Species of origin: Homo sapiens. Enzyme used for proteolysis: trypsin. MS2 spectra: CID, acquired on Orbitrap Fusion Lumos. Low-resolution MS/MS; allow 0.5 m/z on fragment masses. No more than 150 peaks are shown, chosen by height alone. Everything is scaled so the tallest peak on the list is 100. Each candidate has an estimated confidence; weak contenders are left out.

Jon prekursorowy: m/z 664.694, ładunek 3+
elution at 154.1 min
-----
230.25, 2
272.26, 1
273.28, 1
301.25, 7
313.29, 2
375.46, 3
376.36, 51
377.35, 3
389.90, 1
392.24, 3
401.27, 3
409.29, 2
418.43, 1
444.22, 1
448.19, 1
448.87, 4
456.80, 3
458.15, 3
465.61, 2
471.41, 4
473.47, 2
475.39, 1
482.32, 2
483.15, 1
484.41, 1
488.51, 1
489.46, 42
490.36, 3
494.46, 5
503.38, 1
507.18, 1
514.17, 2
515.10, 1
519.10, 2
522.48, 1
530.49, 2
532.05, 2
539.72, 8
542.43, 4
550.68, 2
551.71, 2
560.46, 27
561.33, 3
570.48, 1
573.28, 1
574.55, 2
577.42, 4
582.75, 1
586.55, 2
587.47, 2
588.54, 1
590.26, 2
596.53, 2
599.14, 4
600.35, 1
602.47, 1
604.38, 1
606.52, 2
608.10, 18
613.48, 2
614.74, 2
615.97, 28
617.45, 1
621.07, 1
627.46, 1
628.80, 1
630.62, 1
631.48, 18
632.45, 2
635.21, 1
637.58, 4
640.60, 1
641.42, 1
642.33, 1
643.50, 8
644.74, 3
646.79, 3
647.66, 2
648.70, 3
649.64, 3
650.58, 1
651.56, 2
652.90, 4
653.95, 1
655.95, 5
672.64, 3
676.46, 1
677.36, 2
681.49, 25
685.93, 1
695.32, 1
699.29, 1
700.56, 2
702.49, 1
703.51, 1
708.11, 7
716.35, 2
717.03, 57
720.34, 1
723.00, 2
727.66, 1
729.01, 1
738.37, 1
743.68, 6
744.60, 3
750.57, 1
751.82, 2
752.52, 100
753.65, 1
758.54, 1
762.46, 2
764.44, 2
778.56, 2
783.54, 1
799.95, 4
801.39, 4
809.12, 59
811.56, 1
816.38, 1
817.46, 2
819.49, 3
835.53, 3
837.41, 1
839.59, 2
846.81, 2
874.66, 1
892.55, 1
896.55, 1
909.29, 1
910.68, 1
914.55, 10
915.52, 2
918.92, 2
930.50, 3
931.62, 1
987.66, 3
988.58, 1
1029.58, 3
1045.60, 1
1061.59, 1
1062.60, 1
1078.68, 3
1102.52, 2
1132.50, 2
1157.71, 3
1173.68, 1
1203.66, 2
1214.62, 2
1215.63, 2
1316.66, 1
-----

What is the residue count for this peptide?
Peptide length = 15 residues.

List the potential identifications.
(tmt)-APGMNTIDQGM(ox)AALK(tmt) (confidence 99%)

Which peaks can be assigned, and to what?
301.25 b1 | 376.36 y1 | 377.35 y1 isotope | 471.41 y2-H2O | 489.46 y2 | 490.36 y2 isotope | 539.72 y8^2 | 542.43 y3-H2O | 560.46 y3 | 561.33 y3 isotope | 596.53 y9^2 | 608.10 b10^2 | 613.48 y4-H2O | 631.48 y4 | 632.45 y4 isotope | 681.49 b11^2 | 717.03 b12^2 | 752.52 b13^2 | 778.56 y5 | 799.95 b14-H2O^2 | 801.39 b6 | 809.12 b14^2 | 835.53 y6 | 914.55 b7 | 915.52 b7 isotope | 1029.58 b8 | 1078.68 y8 | 1157.71 b9

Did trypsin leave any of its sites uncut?
No missed cleavages.